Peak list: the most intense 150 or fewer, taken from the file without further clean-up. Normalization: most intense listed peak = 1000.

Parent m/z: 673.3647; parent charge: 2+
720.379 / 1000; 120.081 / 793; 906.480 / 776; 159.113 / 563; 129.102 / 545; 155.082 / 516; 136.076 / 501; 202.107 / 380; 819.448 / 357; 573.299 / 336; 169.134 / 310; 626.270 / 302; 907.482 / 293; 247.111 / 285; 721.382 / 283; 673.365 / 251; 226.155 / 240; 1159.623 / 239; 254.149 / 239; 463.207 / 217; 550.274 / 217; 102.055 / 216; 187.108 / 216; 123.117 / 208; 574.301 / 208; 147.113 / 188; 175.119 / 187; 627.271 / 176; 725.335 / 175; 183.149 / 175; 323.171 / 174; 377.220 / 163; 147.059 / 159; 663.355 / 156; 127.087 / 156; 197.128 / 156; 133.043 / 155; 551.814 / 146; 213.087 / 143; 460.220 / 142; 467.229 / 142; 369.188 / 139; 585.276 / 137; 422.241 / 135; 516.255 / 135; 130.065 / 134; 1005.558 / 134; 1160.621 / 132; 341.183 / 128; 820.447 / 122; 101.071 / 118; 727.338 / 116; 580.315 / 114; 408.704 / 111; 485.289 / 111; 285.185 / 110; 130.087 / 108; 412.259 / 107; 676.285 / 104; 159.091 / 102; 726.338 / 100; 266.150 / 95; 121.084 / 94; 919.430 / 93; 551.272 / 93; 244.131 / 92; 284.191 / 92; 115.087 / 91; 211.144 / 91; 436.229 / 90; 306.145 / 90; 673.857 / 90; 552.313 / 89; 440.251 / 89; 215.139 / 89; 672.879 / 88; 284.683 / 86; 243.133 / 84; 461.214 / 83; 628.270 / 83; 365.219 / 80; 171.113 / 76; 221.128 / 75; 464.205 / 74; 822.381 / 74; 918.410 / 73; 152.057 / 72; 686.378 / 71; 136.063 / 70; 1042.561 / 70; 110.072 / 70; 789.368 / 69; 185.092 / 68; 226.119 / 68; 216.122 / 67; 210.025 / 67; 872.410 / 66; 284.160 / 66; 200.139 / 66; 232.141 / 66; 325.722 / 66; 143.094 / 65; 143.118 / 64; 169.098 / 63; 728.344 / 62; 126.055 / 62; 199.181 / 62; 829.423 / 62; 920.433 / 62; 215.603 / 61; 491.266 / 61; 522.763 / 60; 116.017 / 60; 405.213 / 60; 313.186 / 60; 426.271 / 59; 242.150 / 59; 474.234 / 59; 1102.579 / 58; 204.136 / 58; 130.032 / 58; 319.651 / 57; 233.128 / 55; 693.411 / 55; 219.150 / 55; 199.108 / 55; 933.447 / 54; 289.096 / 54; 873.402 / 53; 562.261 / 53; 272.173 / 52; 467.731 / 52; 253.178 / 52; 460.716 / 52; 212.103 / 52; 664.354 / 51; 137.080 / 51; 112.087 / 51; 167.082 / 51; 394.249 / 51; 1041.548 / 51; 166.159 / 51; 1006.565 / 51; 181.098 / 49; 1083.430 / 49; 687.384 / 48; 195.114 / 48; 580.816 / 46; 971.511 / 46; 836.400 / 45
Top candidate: SVGPVSVGINGFGR
Match probability: 0.99
Mods: none
Formula: C59H96N18O18
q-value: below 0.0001
Protein: glyceraldehyde-3-phosphate dehydrogenase (phosphorylating) (TPI/GAP, D7FP79)
Measured neutral mass: 1344.715 Da
Ion assignments: 112.087 immonium R-NH3, 120.081 immonium F, 121.084 immonium F iso1, 159.113 a2, 169.098 b2-H2O, 175.119 y1, 187.108 b2, 226.119 b3-H2O, 232.141 y2, 244.131 b3, 254.149 internal VGP, 266.150 internal PVS-H2O, 284.160 internal PVS, 313.186 a4, 323.171 b4-H2O, 341.183 b4, 412.259 a5, 422.241 b5-H2O, 436.229 y4, 440.251 b5, 550.274 y5, 551.272 y5 iso1, 580.315 y12(2+), 580.816 y12(2+) iso1, 663.355 y6, 664.354 y6 iso1, 673.365 precursor(2+), 720.379 y7, 721.382 y7 iso1, 819.448 y8, 820.447 y8 iso1, 906.480 y9, 907.482 y9 iso1, 1005.558 y10, 1006.565 y10 iso1, 1159.623 y12, 1160.621 y12 iso1

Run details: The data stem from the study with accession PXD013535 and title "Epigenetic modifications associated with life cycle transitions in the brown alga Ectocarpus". The sample originates from Ectocarpus siliculosus. Recorded for this sample: strain: Ec32; material: histones from isolated nuclei; extract: acid-extracted histones, SDS-PAGE gel band, protease digest. Proteolytic enzyme: trypsin. MS/MS on Q Exactive HF-X, fragmentation by HCD.